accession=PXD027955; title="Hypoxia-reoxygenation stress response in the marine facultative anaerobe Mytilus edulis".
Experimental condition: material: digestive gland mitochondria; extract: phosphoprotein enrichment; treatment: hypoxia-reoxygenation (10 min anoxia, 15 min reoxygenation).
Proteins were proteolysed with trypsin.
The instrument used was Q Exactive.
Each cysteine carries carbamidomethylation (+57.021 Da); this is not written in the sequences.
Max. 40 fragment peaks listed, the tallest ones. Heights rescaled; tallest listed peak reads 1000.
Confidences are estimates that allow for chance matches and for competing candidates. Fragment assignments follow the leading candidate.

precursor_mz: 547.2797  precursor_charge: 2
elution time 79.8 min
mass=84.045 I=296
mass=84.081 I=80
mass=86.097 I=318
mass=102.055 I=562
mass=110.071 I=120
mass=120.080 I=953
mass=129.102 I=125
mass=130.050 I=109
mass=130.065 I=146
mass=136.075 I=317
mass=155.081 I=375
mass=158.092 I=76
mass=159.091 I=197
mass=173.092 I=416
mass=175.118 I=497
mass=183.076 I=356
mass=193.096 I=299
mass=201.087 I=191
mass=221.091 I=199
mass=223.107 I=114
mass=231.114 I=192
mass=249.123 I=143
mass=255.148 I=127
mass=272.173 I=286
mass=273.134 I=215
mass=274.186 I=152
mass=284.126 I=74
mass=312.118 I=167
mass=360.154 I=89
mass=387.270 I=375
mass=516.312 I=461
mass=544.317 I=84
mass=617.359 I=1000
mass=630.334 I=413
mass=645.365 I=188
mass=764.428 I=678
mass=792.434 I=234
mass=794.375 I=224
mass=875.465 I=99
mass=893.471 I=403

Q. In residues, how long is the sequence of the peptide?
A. Length: 9 residues.

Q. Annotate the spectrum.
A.
m/z 175.118: y(1)
m/z 274.186: y(2)
m/z 387.270: y(3)
m/z 516.312: y(4)
m/z 617.359: y(5)
m/z 764.428: y(6)
m/z 893.471: y(7)
m/z 201.087: b(2)
m/z 158.092: y(1)-NH3
m/z 875.465: y(7)-H2O
m/z 183.076: b(2)-H2O
m/z 312.118: b(3)-H2O
m/z 102.055: a(1)
m/z 173.092: a(2)
m/z 231.114: internal FT-H2O
m/z 249.123: internal FT
m/z 84.045: immonium E-H2O
m/z 86.097: immonium L/I
m/z 120.080: immonium F

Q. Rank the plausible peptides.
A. EAEFTELVR (99%)

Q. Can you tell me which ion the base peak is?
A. The m/z 617.359 peak is y(5), meaning the last 5 residues (TELVR), charge 1+.

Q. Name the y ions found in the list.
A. y1, y2, y3, y4, y5, y6 and y7.